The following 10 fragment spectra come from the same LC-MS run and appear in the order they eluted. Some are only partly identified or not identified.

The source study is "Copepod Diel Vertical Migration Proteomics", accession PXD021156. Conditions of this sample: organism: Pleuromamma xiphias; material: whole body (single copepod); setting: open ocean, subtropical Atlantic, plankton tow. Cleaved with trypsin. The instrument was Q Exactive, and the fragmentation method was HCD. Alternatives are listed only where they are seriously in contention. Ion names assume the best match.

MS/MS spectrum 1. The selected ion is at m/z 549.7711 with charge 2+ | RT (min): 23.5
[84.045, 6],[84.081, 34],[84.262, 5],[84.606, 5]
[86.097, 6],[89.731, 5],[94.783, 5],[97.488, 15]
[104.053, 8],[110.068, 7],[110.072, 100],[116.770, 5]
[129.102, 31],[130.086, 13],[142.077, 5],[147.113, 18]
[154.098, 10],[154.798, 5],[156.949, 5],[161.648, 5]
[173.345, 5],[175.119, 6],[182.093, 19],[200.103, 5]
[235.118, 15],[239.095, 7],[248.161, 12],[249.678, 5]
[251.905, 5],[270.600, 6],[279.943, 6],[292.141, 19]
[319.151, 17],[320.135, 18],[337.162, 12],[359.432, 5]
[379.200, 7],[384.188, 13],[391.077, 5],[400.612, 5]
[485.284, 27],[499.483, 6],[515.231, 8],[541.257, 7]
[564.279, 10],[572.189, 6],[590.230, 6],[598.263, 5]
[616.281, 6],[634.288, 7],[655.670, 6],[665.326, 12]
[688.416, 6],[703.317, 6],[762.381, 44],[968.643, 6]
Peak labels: none
Suggested sequence: none found

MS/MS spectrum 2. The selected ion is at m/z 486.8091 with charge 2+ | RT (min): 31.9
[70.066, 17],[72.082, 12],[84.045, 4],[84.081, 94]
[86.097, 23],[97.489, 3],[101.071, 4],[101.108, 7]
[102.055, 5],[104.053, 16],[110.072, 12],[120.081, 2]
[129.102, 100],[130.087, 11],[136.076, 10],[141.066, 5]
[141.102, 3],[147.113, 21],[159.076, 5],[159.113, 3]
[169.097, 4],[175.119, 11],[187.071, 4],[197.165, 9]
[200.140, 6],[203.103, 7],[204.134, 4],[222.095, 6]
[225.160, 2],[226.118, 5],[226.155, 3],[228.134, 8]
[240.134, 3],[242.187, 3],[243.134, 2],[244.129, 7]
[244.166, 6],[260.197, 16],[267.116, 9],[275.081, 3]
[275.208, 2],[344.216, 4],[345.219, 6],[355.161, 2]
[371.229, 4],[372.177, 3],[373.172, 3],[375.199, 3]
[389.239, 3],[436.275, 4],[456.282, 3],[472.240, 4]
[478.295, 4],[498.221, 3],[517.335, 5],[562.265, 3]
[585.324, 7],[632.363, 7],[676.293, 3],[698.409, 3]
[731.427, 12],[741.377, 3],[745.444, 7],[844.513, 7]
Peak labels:
ion	m/z
y1 +K	147.113
y2 +K	275.208
y4 +EL	517.335
y5 +D	632.363
y6 +V	731.427
y7 +I	844.513
b2 +KI	242.187
b4 +VD	456.282
b5 +E	585.324
b6 +L	698.409
y1-18	129.102
y1-17	130.087
b2-17	225.160
a1	101.108
p-17(2+)	478.295
internal ELK	371.229
imm. V	72.082
imm. E-18	84.045
imm. K-17	84.081
imm. L/I	86.097
imm. E	102.055
Suggested sequence: KIVDELKK
P(correct): 0.98
Calculated monoisotopic mass: 971.6015 Da
Precursor error: +2.2 ppm
Intensity explained: 58%

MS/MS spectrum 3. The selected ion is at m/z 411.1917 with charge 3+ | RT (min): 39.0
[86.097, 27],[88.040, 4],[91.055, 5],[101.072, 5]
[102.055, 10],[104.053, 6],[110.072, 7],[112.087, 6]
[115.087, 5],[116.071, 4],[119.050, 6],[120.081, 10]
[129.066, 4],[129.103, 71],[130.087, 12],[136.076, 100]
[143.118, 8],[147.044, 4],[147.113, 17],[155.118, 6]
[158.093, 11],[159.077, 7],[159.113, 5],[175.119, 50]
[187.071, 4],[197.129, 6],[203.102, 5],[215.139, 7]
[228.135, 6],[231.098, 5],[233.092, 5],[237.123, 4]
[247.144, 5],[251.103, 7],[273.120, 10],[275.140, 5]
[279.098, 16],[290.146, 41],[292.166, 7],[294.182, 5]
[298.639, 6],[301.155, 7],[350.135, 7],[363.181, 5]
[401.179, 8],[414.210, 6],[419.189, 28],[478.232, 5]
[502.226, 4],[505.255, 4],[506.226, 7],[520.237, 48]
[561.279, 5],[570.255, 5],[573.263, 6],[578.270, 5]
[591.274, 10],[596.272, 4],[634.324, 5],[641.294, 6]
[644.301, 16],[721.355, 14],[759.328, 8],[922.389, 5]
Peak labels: none
Suggested sequence: unidentified

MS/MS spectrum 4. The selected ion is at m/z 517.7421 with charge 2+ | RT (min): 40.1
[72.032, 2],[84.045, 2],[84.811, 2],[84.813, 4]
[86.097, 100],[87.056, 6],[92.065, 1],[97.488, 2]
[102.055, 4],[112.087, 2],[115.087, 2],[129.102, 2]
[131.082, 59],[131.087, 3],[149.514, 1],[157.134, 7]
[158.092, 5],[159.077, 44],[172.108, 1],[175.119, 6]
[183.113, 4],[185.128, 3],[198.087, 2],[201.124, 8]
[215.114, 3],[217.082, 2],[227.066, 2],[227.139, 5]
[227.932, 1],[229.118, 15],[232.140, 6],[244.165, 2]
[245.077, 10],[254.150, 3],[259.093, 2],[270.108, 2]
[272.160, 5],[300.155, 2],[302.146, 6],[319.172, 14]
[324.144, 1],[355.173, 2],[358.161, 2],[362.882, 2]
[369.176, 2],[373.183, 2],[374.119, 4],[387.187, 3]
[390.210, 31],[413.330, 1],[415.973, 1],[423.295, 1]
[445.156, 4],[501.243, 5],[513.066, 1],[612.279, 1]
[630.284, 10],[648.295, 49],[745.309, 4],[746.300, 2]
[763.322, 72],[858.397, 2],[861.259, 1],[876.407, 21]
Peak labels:
ion	m/z
y1 +R	175.119
y3 +SQ	390.210
y5 +EE	648.295
y6 +D	763.322
y7 +I	876.407
b2 +GT	159.077
b3 +I	272.160
b4 +D	387.187
y1-17	158.092
y3-17	373.183
y4-18	501.243
y5-18	630.284
y6-18	745.309
y6-17	746.300
y7-18	858.397
b3-18	254.150
b4-18	369.176
a2	131.082
a3	244.165
internal ID-28	201.124
internal ES	217.082
internal DE-18	227.066
internal ID	229.118
internal DE	245.077
internal EE	259.093
internal IDE	358.161
internal DEE	374.119
imm. E-18	84.045
imm. L/I	86.097
imm. E	102.055
imm. R-17	112.087
Suggested sequence: GTIDEESQR
P(correct): 0.85
Also possible: something unlisted (0.15)
Calculated monoisotopic mass: 1033.4676 Da
Precursor error: +2.0 ppm
Intensity explained: 83%

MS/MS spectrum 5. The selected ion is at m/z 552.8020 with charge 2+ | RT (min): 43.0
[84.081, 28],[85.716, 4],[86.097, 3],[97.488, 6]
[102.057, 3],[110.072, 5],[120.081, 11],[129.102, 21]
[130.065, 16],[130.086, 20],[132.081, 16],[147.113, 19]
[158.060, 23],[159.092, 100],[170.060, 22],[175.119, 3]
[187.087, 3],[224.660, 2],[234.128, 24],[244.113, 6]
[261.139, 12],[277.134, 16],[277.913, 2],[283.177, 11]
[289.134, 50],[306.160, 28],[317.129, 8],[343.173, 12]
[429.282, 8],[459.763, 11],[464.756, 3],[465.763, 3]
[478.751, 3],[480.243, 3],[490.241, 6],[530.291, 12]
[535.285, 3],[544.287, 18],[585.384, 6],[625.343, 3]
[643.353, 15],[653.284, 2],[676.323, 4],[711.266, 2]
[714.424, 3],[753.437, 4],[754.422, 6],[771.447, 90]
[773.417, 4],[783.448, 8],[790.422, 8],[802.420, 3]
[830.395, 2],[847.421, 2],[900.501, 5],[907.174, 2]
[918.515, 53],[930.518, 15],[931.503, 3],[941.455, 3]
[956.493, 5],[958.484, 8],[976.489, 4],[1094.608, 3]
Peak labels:
ion	m/z
y1 +K	147.113
y4 +PGK	429.282
y5 +R	585.384
y6 +E	714.424
y7 +G	771.447
y8 +F	918.515
y8(2+)	459.763
b5	676.323
b7 +PG	830.395
b8 +K	958.484
y1-18	129.102
y1-17	130.086
y7-18	753.437
y7-17	754.422
y8-18	900.501
b8-17	941.455
a2	306.160
p-17(2+)	544.287
internal PGK	283.177
internal GER	343.173
internal FGER	490.241
imm. K-17	84.081
imm. F	120.081
imm. W	159.092
Suggested sequence: WFGERPGKK
P(correct): 0.99
Calculated monoisotopic mass: 1103.5876 Da
Precursor error: +1.7 ppm
Intensity explained: 59%

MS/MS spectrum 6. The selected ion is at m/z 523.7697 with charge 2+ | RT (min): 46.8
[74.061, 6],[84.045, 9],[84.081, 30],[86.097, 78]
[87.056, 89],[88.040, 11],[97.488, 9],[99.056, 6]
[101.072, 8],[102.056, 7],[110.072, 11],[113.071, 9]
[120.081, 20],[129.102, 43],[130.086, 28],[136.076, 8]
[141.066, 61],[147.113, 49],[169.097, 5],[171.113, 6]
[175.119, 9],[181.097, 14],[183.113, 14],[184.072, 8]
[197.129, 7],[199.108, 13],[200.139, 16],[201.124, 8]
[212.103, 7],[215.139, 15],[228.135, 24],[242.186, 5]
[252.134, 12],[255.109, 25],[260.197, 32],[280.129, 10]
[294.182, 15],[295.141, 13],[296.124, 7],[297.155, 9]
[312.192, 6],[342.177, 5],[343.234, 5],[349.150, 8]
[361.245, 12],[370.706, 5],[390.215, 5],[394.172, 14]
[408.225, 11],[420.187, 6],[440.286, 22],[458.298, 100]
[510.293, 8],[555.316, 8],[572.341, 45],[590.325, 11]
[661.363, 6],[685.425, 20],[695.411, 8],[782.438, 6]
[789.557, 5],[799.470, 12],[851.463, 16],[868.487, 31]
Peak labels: none
Suggested sequence: no reliable match

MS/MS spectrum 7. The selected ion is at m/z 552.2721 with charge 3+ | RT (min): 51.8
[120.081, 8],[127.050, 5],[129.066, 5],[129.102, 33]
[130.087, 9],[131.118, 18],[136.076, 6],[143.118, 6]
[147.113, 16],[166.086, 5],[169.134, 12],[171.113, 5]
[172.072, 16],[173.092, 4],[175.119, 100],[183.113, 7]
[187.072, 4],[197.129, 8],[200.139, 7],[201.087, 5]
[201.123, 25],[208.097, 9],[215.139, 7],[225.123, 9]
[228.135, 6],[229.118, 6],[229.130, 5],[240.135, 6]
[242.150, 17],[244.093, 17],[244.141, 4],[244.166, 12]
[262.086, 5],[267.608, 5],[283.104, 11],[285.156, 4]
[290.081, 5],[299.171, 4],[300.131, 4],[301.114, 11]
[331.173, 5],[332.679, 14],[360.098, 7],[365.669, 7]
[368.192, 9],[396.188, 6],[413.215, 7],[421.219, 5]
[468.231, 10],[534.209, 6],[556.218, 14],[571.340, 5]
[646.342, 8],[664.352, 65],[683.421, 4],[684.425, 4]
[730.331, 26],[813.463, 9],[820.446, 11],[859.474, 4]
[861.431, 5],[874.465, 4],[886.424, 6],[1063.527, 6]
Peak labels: none
Suggested sequence: unknown

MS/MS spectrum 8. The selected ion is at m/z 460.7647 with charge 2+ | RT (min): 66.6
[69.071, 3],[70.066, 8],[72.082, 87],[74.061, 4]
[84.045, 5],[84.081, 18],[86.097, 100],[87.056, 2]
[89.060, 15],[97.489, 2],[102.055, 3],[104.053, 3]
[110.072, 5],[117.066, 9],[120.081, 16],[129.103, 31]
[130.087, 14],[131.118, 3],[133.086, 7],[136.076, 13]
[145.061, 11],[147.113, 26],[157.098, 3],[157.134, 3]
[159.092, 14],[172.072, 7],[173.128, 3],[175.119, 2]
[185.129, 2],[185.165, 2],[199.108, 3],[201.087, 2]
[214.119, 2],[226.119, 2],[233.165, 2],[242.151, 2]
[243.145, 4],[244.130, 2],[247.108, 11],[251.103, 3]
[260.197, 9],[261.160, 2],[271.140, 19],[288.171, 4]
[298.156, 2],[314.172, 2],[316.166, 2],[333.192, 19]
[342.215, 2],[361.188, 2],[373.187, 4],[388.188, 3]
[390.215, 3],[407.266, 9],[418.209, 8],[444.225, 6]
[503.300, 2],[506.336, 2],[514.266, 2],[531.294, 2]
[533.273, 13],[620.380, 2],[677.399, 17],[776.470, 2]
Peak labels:
ion	m/z
y1 +K	147.113
y2 +I	260.197
y3 +F	407.266
y4 +V	506.336
y5 +N	620.380
y6 +G	677.399
y7 +V	776.470
b2 +SG	145.061
b3 +V	244.130
b6 +GNV	514.266
y1-18	129.103
y1-17	130.087
b3-18	226.119
a2	117.066
internal GV	157.098
internal GN	172.072
internal NV	214.119
internal FI-28	233.165
internal FI	261.160
internal VGN	271.140
internal NVF	361.188
internal GNVF	418.209
imm. V	72.082
imm. K-17	84.081
imm. L/I	86.097
imm. N	87.056
imm. F	120.081
Suggested sequence: SGVGNVFIK
P(correct): 0.95
Calculated monoisotopic mass: 919.5127 Da
Precursor error: +2.3 ppm
Intensity explained: 69%

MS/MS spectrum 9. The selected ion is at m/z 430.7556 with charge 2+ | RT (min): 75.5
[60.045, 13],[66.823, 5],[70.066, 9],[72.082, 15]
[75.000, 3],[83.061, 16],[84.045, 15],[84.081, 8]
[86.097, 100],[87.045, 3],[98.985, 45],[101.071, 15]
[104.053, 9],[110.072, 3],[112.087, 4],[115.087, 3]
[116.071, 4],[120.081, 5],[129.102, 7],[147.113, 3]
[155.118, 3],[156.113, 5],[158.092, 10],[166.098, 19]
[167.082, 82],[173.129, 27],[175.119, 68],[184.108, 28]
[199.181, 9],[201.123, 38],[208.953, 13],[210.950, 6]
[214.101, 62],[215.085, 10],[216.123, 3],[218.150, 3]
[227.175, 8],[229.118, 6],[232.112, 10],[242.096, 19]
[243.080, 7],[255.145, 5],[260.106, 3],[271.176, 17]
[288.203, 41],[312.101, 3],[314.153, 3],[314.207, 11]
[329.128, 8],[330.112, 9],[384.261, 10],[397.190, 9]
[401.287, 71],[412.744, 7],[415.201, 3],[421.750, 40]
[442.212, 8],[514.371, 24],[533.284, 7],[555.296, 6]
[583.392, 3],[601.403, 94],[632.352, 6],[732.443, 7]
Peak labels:
ion	m/z
y1 +R	175.119
y2 +L	288.203
y3 +L	401.287
y4 +L	514.371
y5 +S	601.403
y6 +M	732.443
b2 +QM	260.106
y1-17	158.092
y2-17	271.176
y3-17	384.261
y5-18	583.392
b2-18	242.096
b2-17	243.080
b3-18	329.128
b3-17	330.112
b4-18	442.212
b5-18	555.296
a1	101.071
a2	232.112
p-18(2+)	421.750
internal SL-28	173.129
internal LL-28	199.181
internal SL	201.123
internal LL	227.175
internal SLL	314.207
imm. S	60.045
imm. Q-17	84.045
imm. L/I	86.097
imm. M	104.053
imm. R-17	112.087
Suggested sequence: QMSLLLR
P(correct): 0.98
Calculated monoisotopic mass: 859.4950 Da
Precursor error: +2.0 ppm
Intensity explained: 63%

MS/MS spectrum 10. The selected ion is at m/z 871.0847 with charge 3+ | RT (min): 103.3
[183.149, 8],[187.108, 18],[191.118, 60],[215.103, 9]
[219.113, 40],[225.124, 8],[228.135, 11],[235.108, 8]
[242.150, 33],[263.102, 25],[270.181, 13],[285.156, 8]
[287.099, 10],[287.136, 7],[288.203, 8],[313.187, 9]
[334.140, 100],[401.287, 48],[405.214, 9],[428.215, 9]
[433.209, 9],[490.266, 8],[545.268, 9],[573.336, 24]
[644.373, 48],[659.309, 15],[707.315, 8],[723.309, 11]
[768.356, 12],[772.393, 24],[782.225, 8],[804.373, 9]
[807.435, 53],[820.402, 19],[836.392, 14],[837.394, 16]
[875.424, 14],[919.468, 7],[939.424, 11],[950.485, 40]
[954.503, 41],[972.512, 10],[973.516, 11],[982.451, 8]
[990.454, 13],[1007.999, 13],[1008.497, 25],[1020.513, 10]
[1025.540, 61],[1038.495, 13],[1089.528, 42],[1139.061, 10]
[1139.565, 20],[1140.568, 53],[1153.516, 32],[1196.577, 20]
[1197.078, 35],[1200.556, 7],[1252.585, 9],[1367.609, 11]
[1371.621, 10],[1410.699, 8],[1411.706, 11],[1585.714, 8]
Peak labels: none
Suggested sequence: unknown